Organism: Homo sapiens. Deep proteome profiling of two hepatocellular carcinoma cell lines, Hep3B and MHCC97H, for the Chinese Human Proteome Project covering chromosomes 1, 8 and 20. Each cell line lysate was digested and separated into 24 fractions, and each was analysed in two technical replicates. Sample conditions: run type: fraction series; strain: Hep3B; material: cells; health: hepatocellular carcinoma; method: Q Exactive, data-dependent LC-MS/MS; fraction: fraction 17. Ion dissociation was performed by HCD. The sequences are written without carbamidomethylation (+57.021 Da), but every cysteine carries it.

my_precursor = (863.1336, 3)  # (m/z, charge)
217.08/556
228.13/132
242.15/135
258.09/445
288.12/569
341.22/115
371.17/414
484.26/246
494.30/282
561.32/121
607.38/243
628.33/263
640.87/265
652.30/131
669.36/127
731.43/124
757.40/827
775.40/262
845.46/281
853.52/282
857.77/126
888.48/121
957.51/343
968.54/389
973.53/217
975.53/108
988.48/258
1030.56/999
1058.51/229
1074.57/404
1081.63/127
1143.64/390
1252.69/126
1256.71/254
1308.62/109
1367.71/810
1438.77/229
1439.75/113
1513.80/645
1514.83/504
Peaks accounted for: 258.09 is internal PC; 371.17 is internal PCI; 484.26 is internal PCIL; 561.32 is y5; 628.33 is b6; 731.43 is y7; 757.40 is y14++; 775.40 is b7; 845.46 is y8; 888.48 is b8; 957.51 is b18++; 973.53 is y9; 975.53 is b9; 1030.56 is y10; 1074.57 is b10; 1143.64 is y11; 1256.71 is y12; 1513.80 is y14
Top candidate: GIKDDVFLSVPCILGQNGISDLVK
Est. probability: 99%
Close rivals: none
Mods: only the fixed ones; Elemental formula: C115H191N29O36S; Calculated monoisotopic mass: 2586.3727 Da; Error: +2.4 ppm; From protein: L-lactate dehydrogenase A chain (LDHA, P00338); Residues: 282-305; Organism: Homo sapiens